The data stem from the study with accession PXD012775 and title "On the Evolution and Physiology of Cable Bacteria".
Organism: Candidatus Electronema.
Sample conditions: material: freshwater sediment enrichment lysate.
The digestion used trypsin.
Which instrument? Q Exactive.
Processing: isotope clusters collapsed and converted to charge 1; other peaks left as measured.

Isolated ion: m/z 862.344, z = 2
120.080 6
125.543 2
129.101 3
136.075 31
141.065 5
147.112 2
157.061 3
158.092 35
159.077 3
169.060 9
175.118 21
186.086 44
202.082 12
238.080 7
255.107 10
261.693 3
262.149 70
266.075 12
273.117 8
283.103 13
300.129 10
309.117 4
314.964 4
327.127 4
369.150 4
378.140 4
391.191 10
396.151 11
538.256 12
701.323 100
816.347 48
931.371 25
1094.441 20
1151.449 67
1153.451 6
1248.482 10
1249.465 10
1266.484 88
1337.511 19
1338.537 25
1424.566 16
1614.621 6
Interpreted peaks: {"y5": 701.32, "y10": 1266.48, "y2": 262.15, "y9": 1151.45, "y6": 816.35, "b2": 186.09, "a2": 158.09, "immonium Y": 136.08, "y7": 931.37, "y1": 175.12, "y8": 1094.44, "y11": 1337.51, "y12": 1424.57, "b3-17": 283.10, "y4": 538.26, "int. NS": 202.08, "b3": 300.13, "y3": 391.19, "y10-18": 1248.48, "int. ANS-18": 255.11, "y10-17": 1249.47, "b2-17": 169.06, "int. ANS": 273.12, "immonium F": 120.08, "int. SA-18": 141.07, "b4-18": 369.15, "int. SA": 159.08}
What it could be:
- NANSAN(+0.98)GYDDYFESR: 0.99
Mods: deamidation on N6
Chemical formula: C72H98N20O30
Calculated monoisotopic mass: 1722.6758 Da
Intensity explained: 88%
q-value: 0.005
Residues whose order the peaks leave open: N1-A2